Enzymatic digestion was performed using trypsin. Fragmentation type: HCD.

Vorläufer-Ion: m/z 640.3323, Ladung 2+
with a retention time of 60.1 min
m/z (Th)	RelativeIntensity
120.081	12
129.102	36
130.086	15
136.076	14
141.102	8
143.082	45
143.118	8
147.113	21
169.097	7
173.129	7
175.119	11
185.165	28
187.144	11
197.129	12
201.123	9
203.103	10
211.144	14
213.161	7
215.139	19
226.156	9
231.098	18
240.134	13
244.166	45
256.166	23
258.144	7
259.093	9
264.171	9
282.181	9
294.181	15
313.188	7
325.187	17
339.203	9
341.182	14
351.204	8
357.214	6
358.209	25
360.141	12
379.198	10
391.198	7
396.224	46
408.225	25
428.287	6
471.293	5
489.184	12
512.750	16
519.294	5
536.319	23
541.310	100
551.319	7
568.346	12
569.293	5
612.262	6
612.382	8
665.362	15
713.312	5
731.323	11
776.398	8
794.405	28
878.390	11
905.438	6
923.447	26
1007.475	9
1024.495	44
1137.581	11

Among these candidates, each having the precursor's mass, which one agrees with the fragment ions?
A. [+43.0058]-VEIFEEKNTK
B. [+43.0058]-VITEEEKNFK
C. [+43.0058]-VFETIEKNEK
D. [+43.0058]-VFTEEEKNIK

B, [+43.0058]-VITEEEKNFK. Compare the matched b and y ions: 4 for A, 14 for B, 4 for C and 5 for D.

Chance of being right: 99%
Annotated peaks: 120.08 [imm(F)], 129.10 [y1-H2O], 130.09 [y1-NH3], 143.08 [b1], 147.11 [y1], 256.17 [b2], 294.18 [y2], 339.20 [b3-H2O], 357.21 [b3], 360.14 [internal-TEE], 391.20 [y3-NH3], 408.23 [y3], 489.18 [internal-TEEE], 512.75 [y8^2], 519.29 [y4-NH3], 536.32 [y4], 569.29 [y9^2], 665.36 [y5], 776.40 [y6-H2O], 794.41 [y6], 905.44 [y7-H2O], 923.45 [y7], 1007.48 [y8-NH3], 1024.50 [y8], 1137.58 [y9]